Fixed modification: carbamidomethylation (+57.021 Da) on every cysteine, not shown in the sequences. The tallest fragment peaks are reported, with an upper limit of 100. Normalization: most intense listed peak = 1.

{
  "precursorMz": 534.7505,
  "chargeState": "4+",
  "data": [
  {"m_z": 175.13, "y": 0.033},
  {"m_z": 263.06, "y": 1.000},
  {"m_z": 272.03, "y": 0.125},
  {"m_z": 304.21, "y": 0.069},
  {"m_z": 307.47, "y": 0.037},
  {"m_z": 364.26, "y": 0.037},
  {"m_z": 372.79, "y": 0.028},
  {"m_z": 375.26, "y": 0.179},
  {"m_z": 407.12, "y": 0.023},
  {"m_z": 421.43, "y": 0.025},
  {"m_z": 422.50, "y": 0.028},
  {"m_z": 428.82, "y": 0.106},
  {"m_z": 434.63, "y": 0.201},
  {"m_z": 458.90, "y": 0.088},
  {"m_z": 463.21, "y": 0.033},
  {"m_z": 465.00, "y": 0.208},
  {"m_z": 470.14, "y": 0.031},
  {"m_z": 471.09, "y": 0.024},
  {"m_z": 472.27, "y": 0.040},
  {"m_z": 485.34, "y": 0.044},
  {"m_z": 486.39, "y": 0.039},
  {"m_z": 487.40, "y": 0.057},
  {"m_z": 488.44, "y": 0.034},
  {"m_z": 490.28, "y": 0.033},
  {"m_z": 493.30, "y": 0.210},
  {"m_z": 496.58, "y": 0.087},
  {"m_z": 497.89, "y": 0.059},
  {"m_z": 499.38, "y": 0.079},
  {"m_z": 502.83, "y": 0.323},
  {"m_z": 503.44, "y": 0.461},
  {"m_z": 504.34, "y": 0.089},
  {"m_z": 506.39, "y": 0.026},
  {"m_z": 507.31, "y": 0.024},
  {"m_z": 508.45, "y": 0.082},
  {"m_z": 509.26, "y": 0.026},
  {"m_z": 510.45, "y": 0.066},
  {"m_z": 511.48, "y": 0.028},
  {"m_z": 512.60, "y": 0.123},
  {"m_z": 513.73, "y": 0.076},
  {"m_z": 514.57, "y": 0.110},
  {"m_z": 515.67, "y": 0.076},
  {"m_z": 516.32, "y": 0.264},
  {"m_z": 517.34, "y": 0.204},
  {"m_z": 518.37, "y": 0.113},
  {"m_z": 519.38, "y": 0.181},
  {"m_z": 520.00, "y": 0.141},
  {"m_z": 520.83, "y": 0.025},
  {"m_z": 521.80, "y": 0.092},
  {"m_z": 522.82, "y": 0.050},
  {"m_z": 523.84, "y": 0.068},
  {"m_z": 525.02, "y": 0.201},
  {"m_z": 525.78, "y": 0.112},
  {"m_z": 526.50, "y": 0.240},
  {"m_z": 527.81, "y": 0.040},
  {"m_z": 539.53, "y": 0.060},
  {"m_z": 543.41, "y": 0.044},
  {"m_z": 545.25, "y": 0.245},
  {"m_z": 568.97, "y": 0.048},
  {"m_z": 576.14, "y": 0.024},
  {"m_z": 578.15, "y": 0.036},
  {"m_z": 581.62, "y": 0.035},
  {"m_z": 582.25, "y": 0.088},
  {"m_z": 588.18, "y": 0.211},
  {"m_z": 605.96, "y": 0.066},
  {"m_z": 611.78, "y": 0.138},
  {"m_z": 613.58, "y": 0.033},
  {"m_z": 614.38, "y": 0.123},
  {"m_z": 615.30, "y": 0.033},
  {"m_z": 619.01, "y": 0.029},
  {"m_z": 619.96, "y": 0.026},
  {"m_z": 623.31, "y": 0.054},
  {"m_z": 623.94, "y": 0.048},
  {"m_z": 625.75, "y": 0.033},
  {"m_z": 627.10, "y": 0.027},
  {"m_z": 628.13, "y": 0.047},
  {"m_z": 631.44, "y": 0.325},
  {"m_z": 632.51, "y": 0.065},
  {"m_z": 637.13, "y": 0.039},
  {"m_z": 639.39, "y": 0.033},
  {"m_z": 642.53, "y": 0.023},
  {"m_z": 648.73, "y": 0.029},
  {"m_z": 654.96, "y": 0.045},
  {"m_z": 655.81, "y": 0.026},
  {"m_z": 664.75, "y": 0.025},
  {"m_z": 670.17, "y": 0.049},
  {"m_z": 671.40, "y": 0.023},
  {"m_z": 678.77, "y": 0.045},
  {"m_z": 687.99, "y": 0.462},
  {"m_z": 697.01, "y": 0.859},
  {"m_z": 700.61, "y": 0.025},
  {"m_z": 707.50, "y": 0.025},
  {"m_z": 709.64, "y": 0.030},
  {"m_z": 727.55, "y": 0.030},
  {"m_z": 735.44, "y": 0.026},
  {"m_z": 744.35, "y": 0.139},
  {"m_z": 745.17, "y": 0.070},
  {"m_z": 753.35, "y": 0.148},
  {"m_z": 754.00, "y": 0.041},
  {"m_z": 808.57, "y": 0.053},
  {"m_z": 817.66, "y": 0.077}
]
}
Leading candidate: EKDDIQRAECM(ox)LQQAER, 0.99
Molecular formula: C84H142N28O33S2; Calculated mass: 2134.9736 Da; Matched intensity: 38%; Backbone bonds with an ion: 7 of 16; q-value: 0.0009; Precursor neutral mass: 2134.973 Da; Order not fixed by the main ion series: E1-E9, C10-M11
Fragment matches:
mz,ion
175.13,y1
304.21,y2
375.26,y3
502.83,b12³⁺
503.44,y4
504.34,y4 iso1
526.50,y8²⁺
588.18,b14³⁺
611.78,b15³⁺
614.38,y5-NH3 or b10-H2O²⁺
631.44,y5
632.51,y5 iso1
687.99,b11-H2O²⁺
697.01,b11²⁺
744.35,y6
745.17,y6 iso1
753.35,b12²⁺

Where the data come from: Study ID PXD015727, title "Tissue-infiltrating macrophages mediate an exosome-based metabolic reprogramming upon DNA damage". Origin (species): Mus musculus. The study asks how persistent DNA damage in macrophages lacking the ERCC1-XPF repair endonuclease drives extracellular vesicle secretion and systemic metabolic changes. For proteomics, conditioned serum-free media from Ercc1-deficient (Er1F/-) and control (Er1F/+) bone marrow-derived macrophages were separated by SDS-PAGE. Each lane was cut into gel slices and analysed by label-free LC-MS/MS. Sample conditions: run type: fraction series; material: bone marrow-derived macrophage conditioned medium; medium: serum-free medium; time: 24 hours culture; extract: SDS-PAGE gel slices, in-gel trypsin digest. The digesting enzyme was trypsin. The experiment used LTQ Orbitrap as its mass spectrometer. MS2 resolution: low (0.5 m/z tolerance).